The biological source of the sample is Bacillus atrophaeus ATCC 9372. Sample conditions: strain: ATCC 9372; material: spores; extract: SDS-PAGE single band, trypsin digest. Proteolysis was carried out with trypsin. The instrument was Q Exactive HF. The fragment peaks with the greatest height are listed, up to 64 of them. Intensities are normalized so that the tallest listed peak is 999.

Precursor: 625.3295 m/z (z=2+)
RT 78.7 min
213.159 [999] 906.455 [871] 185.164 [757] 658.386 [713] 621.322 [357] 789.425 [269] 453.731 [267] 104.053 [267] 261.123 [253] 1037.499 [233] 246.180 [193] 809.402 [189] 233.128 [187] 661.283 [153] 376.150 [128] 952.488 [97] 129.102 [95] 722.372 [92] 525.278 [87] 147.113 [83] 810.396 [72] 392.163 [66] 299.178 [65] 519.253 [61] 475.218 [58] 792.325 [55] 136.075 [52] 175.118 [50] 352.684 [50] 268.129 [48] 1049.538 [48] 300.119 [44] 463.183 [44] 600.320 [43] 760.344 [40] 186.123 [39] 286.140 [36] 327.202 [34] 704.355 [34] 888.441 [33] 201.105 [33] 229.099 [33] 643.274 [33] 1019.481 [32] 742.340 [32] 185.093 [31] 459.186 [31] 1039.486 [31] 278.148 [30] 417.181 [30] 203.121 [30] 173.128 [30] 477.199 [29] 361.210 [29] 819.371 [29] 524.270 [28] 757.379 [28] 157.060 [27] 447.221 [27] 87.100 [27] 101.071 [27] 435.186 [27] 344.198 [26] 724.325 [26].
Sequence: IVMPSTPYDVK
Assignment confidence: confident, 99%
Mods: none; Formula: C57H92N12O17S; Precursor mass error: +1.6 ppm; Bonds covered: 9 of 10; Protein match: Branched-chain alpha-keto acid dehydrogenase E1 subunit (BATR1942_10325, A0ABM5LYK0); Observed mass: 1248.644 Da; Residues whose order the peaks leave open: I1-V2
Peak identities:
147.11	y1
246.18	y2
361.21	y3
524.27	y4
621.32	y5
722.37	y6
809.40	y7
906.46	y8
453.73	y8^2
1037.50	y9
519.25	y9^2
213.16	b2
344.20	b3
129.10	y1-18
704.36	y6-18
352.68	y6-18^2
888.44	y8-18
1019.48	y9-18
185.16	a2
185.09	int(PS)
201.11	int(MP-28)
229.10	int(MP)
233.13	int(PY-28)
261.12	int(PY)
268.13	int(PST-18)
286.14	int(PST)
376.15	int(PYD)
417.18	int(MPST)
475.22	int(PYDV)
477.20	int(TPYD)
661.28	int(PSTPYD)
104.05	M immonium
136.08	Y immonium
Probable second peptide in the scan: SDPYMPLSSVR (2+), giving y1 175.12, b3 300.12, b4 463.18, y6 658.39, y7 789.43, y8 952.49, y9 1049.54